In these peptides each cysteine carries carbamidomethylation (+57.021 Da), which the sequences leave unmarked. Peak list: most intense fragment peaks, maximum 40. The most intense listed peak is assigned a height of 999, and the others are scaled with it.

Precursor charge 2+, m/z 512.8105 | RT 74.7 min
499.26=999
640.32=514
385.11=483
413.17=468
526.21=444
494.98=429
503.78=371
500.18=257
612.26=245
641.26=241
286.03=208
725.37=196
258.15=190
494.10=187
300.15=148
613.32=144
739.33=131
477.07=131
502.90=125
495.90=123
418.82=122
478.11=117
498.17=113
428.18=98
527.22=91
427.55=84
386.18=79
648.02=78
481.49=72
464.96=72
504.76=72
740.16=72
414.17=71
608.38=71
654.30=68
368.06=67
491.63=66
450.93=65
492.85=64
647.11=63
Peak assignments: 499.26 y4, 612.26 y5, 725.37 y6, 300.15 b3, 413.17 b4, 526.21 b5, 503.78 parent-H2O 2+, 414.17 b4 M+1, 500.18 y4 M+1, 527.22 b5 M+1
Best match: GLEIIPNLR - good
Mods: none; Monoisotopic mass: 1023.6077 Da; Precursor error: -1.2 ppm; Explained intensity: 43%; Bonds covered: 3 of 8; Order not fixed by the main ion series: G1-E3, P6-R9

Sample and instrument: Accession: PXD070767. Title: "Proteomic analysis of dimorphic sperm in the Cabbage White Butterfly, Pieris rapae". Species sampled: Pieris rapae rapae. Experimental condition: health: wild-caught adult male. Digestion enzyme: trypsin. The mass spectrometer used was Orbitrap Fusion Lumos, with CID as the fragmentation method. Fragment tolerance: 0.5 m/z.